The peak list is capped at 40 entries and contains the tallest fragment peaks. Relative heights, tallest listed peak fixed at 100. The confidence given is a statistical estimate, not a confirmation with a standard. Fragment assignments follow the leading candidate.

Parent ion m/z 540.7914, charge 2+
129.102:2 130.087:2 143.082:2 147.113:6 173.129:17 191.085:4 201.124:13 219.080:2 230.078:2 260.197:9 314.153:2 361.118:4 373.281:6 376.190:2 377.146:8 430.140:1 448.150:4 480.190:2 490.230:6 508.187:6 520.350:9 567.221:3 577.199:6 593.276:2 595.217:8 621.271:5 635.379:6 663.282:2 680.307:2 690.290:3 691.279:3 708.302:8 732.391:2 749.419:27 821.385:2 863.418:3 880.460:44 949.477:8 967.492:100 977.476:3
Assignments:
| m/z | ion |
|---|---|
| 129.10 | y1-H2O |
| 130.09 | y1-NH3 |
| 147.11 | y1 |
| 173.13 | a2 |
| 191.09 | int. SM-CO |
| 201.12 | b2 |
| 219.08 | int. SM |
| 230.08 | int. ND |
| 260.20 | y2 |
| 314.15 | b3-H2O |
| 361.12 | int. MND |
| 373.28 | y3 |
| 376.19 | int. DFI |
| 377.15 | int. NDF |
| 448.15 | int. SMND |
| 490.23 | int. NDFI |
| 508.19 | int. MNDF |
| 520.35 | y4 |
| 635.38 | y5 |
| 680.31 | a6 |
| 690.29 | b6-H2O |
| 691.28 | b6-NH3 |
| 708.30 | b6 |
| 732.39 | y6-NH3 |
| 749.42 | y6 |
| 821.39 | b7 |
| 880.46 | y7 |
| 949.48 | y8-H2O |
| 967.49 | y8 |
Interpretation: ISMNDFIIK, almost certain
Mods: none; Elemental formula: C49H81N11O14S; Monoisotopic mass: 1079.5685 Da; Precursor error: -0.2 ppm; Share of listed intensity explained: 89%; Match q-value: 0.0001; Protein: dihydrolipoyllysine-residue acetyltransferase (LOC113507738, A0A7E5X265); Location: 342-350; Organism: Trichoplusia ni; Observed mass: 1079.568 Da; Order taken from the database: none

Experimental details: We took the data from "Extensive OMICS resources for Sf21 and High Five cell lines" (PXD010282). The study covers Spodoptera frugiperda and Trichoplusia ni. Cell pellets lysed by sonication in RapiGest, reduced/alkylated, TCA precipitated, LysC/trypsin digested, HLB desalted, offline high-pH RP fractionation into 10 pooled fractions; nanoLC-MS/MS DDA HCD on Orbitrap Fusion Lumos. Conditions of this sample: strain: High Five; material: cells; extract: tryptic peptides, high pH reversed-phase prefractionated; method: MaxQuant Andromeda peak list, HCD FTMS. Digestion protease: trypsin. These are deconvoluted peaks, so an ion of higher charge, the precursor included, can appear at its 1+ m/z.